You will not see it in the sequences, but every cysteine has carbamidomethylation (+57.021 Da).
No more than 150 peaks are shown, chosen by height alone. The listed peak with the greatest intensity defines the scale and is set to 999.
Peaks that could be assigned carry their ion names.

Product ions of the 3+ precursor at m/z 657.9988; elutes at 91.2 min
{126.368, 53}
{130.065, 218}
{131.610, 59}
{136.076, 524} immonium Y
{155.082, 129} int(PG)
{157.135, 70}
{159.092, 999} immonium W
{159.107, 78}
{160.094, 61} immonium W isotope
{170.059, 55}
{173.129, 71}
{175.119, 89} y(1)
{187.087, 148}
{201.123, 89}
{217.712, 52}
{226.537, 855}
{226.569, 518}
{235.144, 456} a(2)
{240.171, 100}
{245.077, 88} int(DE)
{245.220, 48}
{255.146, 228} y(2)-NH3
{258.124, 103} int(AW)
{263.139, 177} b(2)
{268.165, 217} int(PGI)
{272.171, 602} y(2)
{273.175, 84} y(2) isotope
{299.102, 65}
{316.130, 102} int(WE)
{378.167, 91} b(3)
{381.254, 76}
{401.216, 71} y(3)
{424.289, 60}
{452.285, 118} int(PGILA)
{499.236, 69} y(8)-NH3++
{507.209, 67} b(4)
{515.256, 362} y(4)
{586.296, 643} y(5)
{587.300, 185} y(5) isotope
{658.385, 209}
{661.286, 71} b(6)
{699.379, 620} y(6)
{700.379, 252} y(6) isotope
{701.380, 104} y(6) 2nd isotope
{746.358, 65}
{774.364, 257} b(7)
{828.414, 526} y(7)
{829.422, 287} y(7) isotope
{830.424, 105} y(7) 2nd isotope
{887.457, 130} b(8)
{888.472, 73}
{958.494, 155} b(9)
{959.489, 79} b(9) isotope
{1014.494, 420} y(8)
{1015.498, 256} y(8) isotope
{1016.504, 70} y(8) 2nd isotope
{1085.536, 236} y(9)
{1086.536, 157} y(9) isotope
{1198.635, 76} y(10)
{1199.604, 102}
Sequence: YVDEPGILAWELANEPR - confident
Modifications: none
Theoretical neutral mass: 1970.9738 Da
Error: +0.4 ppm
Intensity explained: 75%
Backbone bonds with an ion: 14 of 16
From protein: mannan endo-1,4-beta-mannosidase (FOMPIDRAFT_126283, S8G3S2)
Position in protein: 176-192

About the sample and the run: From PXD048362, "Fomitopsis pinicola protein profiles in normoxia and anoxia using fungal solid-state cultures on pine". The sample was prepared from Fomitopsis pinicola. Peptides were generated by digestion with trypsin. MS/MS acquired on Orbitrap Exploris 480.